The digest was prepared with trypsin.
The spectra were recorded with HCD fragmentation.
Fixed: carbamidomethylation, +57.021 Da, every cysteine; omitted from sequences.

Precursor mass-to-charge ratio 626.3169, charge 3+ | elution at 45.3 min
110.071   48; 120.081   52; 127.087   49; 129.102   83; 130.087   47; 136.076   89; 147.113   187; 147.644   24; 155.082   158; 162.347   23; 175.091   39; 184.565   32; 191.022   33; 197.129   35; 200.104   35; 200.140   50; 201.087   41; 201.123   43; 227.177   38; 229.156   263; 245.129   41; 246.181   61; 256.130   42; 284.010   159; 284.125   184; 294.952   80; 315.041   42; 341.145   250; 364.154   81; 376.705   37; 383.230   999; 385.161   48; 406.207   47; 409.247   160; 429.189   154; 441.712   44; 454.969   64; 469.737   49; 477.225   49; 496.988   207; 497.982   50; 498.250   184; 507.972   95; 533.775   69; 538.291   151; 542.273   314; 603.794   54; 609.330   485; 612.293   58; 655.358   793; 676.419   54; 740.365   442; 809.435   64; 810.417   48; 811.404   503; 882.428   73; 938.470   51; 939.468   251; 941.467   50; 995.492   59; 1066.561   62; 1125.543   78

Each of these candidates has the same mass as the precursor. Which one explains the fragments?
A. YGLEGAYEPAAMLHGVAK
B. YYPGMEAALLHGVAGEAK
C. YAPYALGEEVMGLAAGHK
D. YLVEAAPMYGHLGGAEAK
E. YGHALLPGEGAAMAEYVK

Result: E, YGHALLPGEGAAMAEYVK. Matched b and y fragment ions: 1 for A, 1 for B, 1 for C, 1 for D and 21 for E.

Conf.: 99%
Peaks accounted for:
147.113	y1
246.181	y2
409.247	y3
538.291	y4
609.330	y5
740.365	y6
811.404	y7
406.207	y7++
882.428	y8
939.468	y9
1125.543	y11
429.189	b4
542.273	b5
655.358	b6
376.705	b7++
809.435	b8
938.470	b9
469.737	b9++
995.492	b10
498.250	b10++
533.775	b11++
129.102	y1-H2O
130.087	y1-NH3
229.156	y2-NH3
127.087	int(PG-CO)
155.082	int(PG)
200.104	int(GAA)
201.087	int(AE)
227.177	int(LL)
284.125	int(PGE)
341.145	int(PGEG)
364.154	int(AEY)
110.071	imm H
136.076	imm Y